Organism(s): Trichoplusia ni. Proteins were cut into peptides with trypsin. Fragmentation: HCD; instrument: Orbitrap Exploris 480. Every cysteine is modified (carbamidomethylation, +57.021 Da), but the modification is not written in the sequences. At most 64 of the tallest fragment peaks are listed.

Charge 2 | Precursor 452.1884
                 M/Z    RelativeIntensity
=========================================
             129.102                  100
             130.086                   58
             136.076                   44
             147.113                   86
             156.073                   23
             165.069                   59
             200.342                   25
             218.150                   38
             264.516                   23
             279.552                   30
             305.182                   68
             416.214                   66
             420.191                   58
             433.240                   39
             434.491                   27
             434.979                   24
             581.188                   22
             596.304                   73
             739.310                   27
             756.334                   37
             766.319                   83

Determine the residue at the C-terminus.
Lysine, K.

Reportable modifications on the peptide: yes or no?
Yes. Modification list: oxidation on M1.

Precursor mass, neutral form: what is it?
902.362 Da, found by subtracting 1.00728 from the m/z and multiplying the difference by 2.

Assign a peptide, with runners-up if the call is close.
- M(ox)CYQSAK	0.99

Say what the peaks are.
129.102 y1-H2O, 130.086 y1-NH3, 136.076 Y immonium, 147.113 y1, 218.150 y2, 305.182 y3, 416.214 y4-NH3, 420.191 prec-CH4SO 2+, 433.240 y4, 581.188 b4-H2O, 596.304 y5, 739.310 y6-NH3, 756.334 y6

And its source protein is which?
Coatomer subunit beta' (LOC113504086, A0A7E5WNS7), residues 705 to 711.

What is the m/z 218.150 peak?
The ion y2 accounts for m/z 218.150: the last 2 residues (AK), charge 1+.